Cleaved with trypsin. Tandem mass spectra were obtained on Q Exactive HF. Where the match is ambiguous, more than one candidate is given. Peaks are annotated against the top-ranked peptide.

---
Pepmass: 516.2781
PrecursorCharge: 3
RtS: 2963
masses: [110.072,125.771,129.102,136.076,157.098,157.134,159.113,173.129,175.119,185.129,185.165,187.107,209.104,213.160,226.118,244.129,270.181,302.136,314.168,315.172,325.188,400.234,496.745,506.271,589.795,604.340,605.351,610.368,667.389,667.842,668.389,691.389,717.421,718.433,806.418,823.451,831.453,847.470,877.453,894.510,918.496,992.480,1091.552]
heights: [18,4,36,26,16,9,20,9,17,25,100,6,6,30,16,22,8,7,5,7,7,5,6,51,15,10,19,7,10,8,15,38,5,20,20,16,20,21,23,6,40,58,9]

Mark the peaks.
175.119,y1
506.271,y4
691.389,y6
806.418,y7
877.453,y8
992.480,y9
496.745,y9^2
1091.552,y10
589.795,y11^2
667.842,y13^2
213.160,b2
270.181,b3
185.165,a2
129.102,internal-VG-28
157.098,internal-VG
159.113,internal-VS-28
187.107,internal-VS
226.118,internal-GVS-18
244.129,internal-GVS
302.136,internal-SVD
136.076,immonium Y

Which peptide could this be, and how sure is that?
LVGVSVDADGKPAYR [almost certain, 99%]

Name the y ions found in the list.
y1, y4, y6, y7, y8, y9, y10, y11 and y13.

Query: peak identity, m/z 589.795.
The peak at m/z 589.795 is assigned to y11^2, which represents the last 11 residues (SVDADGKPAYR), charge 2+.

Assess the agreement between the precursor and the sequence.
Using the theoretical m/z of 516.2790, one obtains an error of -1.7 ppm.